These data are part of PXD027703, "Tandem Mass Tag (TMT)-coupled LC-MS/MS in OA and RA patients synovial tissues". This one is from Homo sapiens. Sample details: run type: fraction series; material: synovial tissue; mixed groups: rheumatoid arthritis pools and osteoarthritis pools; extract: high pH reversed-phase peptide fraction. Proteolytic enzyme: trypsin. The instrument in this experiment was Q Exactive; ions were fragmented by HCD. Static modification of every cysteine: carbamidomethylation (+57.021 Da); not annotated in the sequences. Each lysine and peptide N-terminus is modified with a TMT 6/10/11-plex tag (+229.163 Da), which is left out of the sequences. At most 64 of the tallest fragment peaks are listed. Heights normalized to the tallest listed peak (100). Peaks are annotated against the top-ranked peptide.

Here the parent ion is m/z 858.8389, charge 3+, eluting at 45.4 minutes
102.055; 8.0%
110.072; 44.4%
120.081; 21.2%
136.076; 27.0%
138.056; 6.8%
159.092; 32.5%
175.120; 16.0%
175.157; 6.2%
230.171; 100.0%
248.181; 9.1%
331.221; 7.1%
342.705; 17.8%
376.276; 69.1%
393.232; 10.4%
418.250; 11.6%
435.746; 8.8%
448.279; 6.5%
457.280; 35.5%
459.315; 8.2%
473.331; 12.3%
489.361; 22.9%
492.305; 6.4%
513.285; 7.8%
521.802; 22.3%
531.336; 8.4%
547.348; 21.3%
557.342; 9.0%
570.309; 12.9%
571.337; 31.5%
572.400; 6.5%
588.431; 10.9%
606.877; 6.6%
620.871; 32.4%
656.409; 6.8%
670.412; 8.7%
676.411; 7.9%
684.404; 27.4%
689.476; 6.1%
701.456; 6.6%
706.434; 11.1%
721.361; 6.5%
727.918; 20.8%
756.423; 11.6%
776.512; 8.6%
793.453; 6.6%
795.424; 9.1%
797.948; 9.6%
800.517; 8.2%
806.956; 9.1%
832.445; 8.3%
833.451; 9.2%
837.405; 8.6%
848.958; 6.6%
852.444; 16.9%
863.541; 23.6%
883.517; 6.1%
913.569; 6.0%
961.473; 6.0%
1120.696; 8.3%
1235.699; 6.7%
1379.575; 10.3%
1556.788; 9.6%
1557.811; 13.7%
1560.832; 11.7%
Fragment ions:
376.276  y1
489.361  y2
588.431  y3
689.476  y4
776.512  y5
863.541  y6
1120.696  y9
1235.699  y10
457.280  b5^2
521.802  b6^2
571.337  b7^2
620.871  b8^2
670.412  b9^2
727.918  b10^2
756.423  b11^2
806.956  b12^2
448.279  b5-18^2
513.285  b6-17^2
797.948  b12-18^2
102.055  Imm-E
230.171  intact tag
Top hit: GGKPDEVVVDGTVSSTVLK
Estimated confidence: 99%
Modifications: only the fixed ones | Chemical formula: C105[13C]12H199N24[15N]3O36 | Calculated mass: 2573.4885 Da | Precursor error: +2.5 ppm | Share of listed intensity explained: 47% | Bond coverage: 14 of 18 | Neutral mass: 2573.495 Da | Order not shown by the fragments: G1-D5